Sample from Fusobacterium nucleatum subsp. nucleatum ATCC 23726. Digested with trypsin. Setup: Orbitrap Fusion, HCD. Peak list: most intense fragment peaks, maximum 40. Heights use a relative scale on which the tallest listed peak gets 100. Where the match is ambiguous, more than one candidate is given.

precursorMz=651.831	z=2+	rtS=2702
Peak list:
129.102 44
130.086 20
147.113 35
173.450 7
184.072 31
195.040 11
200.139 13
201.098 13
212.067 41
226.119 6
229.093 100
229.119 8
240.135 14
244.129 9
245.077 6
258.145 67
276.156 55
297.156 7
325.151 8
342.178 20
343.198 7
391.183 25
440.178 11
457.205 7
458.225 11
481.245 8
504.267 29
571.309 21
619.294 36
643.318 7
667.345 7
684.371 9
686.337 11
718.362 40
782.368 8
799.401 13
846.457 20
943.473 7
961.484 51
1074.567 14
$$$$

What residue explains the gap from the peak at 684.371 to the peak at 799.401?
Subtraction gives 115.030, which matches the residue mass of aspartate (D) (115.027).

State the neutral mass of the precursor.
(m/z − 1.00728) × 2 = 1301.647 Da.

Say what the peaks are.
147.113 -> y1 | 276.156 -> y2 | 391.183 -> y3 | 504.267 -> y4 | 619.294 -> y5 | 718.362 -> y6 | 846.457 -> y7 | 961.484 -> y8 | 481.245 -> y8(2+) | 1074.567 -> y9 | 229.093 -> b2 | 342.178 -> b3 | 457.205 -> b4 | 684.371 -> b6 | 799.401 -> b7 | 129.102 -> y1-18 | 130.086 -> y1-17 | 258.145 -> y2-18 | 943.473 -> y8-18 | 212.067 -> b2-17 | 325.151 -> b3-17 | 440.178 -> b4-17 | 667.345 -> b6-17 | 782.368 -> b7-17 | 201.098 -> a2 | 643.318 -> p-17(2+) | 229.119 -> int(ID) | 244.129 -> int(DK) | 245.077 -> int(DE) | 343.198 -> int(DKV) | 458.225 -> int(DKVD)

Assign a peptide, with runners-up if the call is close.
1. NNIDKVDIDEK, 99%

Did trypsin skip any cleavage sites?
missed=1; after K5.

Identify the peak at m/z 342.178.
You are looking at b3 at m/z 342.178, which corresponds to the first 3 residues (NNI), charge 1+.

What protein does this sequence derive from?
Lipoprotein (HMPREF0397_0888, D5RCF3), residues 143 to 153.

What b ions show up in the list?
b2, b3, b4, b6 and b7.